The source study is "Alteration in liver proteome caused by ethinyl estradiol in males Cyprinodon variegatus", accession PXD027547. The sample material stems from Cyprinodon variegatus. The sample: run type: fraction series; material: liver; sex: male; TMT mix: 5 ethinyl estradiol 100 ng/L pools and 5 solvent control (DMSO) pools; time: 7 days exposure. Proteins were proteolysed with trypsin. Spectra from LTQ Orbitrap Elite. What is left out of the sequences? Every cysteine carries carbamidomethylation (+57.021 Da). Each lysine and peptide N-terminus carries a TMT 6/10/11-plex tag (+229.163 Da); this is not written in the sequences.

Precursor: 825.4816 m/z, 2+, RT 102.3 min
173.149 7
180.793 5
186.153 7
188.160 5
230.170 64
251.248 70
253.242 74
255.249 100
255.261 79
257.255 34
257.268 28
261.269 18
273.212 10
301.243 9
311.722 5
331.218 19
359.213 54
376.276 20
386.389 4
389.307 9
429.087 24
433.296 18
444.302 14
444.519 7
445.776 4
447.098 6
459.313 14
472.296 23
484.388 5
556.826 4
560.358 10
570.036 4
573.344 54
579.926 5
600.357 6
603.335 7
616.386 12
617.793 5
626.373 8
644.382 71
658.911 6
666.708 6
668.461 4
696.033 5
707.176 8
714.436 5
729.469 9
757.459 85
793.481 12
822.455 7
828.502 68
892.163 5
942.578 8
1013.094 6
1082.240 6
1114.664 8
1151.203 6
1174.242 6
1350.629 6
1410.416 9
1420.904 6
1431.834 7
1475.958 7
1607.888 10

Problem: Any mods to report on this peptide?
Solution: Yes: oxidation on M10.

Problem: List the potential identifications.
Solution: EITALAPTTM[Oxidation]K, 99%

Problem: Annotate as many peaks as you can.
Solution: 376.276: y1 +K, 822.455: y5, 359.213: b1 +E, 472.296: b2 +I, 573.344: b3 +T, 644.382: b4 +A, 757.459: b5 +L, 828.502: b6 +A, 459.313: y2-CH4SO, 560.358: y3-CH4SO, 942.578: y7-CH4SO, 1114.664: y9-CH4SO, 626.373: b4-H2O, 331.218: a1, 444.302: a2, 616.386: a4, 729.469: a5, 793.481: precursor-CH4SO^2+, 230.170: cleaved tag

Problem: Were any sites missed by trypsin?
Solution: There are none.

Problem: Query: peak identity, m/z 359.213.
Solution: The ion b1 gives the peak at m/z 359.213; it corresponds to the first residue (E), charge 1+.

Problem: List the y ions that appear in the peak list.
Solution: y1 and y5.

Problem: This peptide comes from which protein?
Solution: Actin, cytoplasmic 2 (A0A3Q2FYD4), residues 316 to 326.